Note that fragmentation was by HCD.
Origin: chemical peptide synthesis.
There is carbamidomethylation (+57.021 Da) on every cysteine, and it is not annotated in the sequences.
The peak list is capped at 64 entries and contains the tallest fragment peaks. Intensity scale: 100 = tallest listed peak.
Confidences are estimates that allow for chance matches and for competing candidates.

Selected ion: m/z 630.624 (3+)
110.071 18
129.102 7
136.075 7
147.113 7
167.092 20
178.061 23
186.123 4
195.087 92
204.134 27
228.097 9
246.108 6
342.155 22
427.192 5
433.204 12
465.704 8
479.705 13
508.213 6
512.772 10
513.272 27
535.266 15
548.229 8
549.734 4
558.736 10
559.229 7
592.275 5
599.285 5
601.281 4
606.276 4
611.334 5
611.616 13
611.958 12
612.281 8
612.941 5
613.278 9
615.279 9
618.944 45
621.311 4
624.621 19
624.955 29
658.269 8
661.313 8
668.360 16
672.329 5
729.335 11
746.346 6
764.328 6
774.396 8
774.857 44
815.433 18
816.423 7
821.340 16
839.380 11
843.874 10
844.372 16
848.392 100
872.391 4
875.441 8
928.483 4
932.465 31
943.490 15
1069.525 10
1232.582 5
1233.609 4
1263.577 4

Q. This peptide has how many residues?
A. Length: 17 residues.

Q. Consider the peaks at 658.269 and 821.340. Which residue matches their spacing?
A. Observed difference: 163.071. Matching residue: tyrosine (Y). Residue mass: 163.063.

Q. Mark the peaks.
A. y1 +K 147.113 | y2 +G 204.134 | y4 +ND 433.204 | y5 +D 548.229 | y6 +L 661.313 | y7 +L 774.396 | y8 +T 875.441 | y9 +G 932.465 | y10 +H 1069.525 | y10++ 535.266 | y11 +Y 1232.582 | y13++ +CV 746.346 | y14++ +G 774.857 | y15++ +F 848.392 | y16+++ +H 611.616 | b2 +GH 195.087 | b3 +F 342.155 | b6 +GCV 658.269 | b7 +Y 821.340 | b8++ +H 479.705 | b9++ +G 508.213 | b10++ +T 558.736 | b11++ +L 615.279 | b13++ +LD 729.335 | b15++ +ND 843.874 | y1-H2O 129.102 | y2-H2O 186.123 | y15-H2O++ 839.380 | b10-H2O++ 549.734 | b11-H2O++ 606.276 | a2 167.092 | precursor-H2O+++ 624.621 | imm. H 110.071 | imm. Y 136.075 | precursor-H2O+++ 13C 624.955 | b15++ 13C 844.372

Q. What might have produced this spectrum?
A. {"GHFGCVYHGTLLDNDGK": "99%"}